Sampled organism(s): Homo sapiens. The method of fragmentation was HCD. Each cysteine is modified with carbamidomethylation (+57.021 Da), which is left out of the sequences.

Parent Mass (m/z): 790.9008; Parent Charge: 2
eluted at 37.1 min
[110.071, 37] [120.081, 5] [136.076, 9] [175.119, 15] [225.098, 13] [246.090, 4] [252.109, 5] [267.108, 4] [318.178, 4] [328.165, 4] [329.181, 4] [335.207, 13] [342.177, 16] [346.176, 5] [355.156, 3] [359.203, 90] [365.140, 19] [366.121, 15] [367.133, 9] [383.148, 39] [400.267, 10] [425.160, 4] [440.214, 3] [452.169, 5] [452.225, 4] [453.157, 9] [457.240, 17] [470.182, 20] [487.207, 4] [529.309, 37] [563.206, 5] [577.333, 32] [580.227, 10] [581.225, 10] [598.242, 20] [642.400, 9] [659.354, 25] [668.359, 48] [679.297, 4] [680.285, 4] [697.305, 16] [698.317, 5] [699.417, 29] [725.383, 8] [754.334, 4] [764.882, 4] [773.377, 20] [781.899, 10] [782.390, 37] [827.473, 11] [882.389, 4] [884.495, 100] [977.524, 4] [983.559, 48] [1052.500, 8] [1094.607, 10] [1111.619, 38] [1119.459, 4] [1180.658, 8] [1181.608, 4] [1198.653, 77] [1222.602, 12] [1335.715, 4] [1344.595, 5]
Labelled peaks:
ion	m/z
y1	175.119
y3	359.203
y5	529.309
y6	642.400
y7	699.417
y8	827.473
y9	884.495
y10	983.559
y11	1111.619
y12	1198.653
y13	1335.715
y13^2	668.359
y14^2	725.383
b2	246.090
b3	383.148
b4	470.182
b5	598.242
b6	697.305
b7	754.334
b8	882.389
b10	1052.500
b12	1222.602
y3-NH3	342.177
y11-NH3	1094.607
y12-H2O	1180.658
y13-H2O^2	659.354
b3-H2O	365.140
b3-NH3	366.121
b4-H2O	452.169
b4-NH3	453.157
b5-H2O	580.227
b6-H2O	679.297
b6-NH3	680.285
a3	355.156
p-H2O^2	781.899
p-NH3^2	782.390
int HS	225.098
int NH	252.109
int HSQV	452.225
imm. H	110.071
Peptide: MNHSQVGQGIGIPSR
Est. probability: 99%
Molecular formula: C65H109N23O21S | Monoisotopic mass: 1579.7889 Da | Explained intensity: 82% | Cleavages seen: 12 of 14 | Protein match: CCR4-NOT transcription complex subunit 2 (CNOT2, Q9NZN8) | Protein's organism: Homo sapiens | Residues the ladder does not order: G11-I12, P13-S14